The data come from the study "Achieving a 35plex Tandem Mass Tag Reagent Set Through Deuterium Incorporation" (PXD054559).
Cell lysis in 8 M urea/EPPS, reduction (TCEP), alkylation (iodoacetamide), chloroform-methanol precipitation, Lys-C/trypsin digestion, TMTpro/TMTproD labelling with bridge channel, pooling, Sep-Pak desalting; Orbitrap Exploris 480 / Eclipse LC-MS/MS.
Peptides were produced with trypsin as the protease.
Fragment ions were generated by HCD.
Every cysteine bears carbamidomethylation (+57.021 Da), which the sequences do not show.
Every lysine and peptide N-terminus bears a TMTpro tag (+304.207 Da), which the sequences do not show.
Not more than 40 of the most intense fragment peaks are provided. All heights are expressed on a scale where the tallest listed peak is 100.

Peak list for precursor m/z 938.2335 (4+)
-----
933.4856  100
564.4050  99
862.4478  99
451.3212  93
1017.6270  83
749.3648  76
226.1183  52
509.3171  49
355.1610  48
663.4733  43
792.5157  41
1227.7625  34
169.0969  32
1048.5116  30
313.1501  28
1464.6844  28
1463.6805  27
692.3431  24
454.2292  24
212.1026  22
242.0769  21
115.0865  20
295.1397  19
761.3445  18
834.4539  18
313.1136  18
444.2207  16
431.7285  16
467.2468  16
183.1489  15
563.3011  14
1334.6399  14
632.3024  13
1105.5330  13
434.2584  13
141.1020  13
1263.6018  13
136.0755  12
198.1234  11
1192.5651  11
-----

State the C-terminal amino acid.
Lysine, K.

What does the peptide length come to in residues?
Its length is 30 residues.

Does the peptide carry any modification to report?
Yes, namely deamidation on N7.

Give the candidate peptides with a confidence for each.
EEEGLAN[Deamidated]GSAAEPAMPNTYGVEPLPQEVLK (0.99)

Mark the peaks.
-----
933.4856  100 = b6
564.4050  99 = y2
862.4478  99 = b5
451.3212  93 = y1
1017.6270  83 = y6
749.3648  76 = b4
226.1183  52 = int PQ
509.3171  49 = y6(2+)
355.1610  48 = int PQE
663.4733  43 = y3
792.5157  41 = y4
1227.7625  34 = y8
169.0969  32 = int PA
1048.5116  30 = b7
313.1501  28 = int PNT
1464.6844  28 = b12 M+1
1463.6805  27 = b12
692.3431  24 = b3
454.2292  24 = int PQEV
212.1026  22 = int PN
242.0769  21 = ?
115.0865  20 = ?
295.1397  19 = int PNT-H2O
761.3445  18 = ?
834.4539  18 = a5
313.1136  18 = ?
444.2207  16 = ?
431.7285  16 = ?
467.2468  16 = ?
183.1489  15 = ?
563.3011  14 = b2
1334.6399  14 = b11
632.3024  13 = int PNTYGV
1105.5330  13 = b8
434.2584  13 = b1
141.1020  13 = int PA-CO
1263.6018  13 = b10
136.0755  12 = imm. Y
198.1234  11 = int PQ-CO
1192.5651  11 = b9
-----

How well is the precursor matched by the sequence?
We calculate m/z 938.2323, so the error is +1.2 ppm.

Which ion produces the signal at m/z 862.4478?
The peak at m/z 862.4478 belongs to b5, i.e. the first 5 residues (EEEGL), charge 1+.

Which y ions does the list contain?
y1, y2, y3, y4, y6 and y8.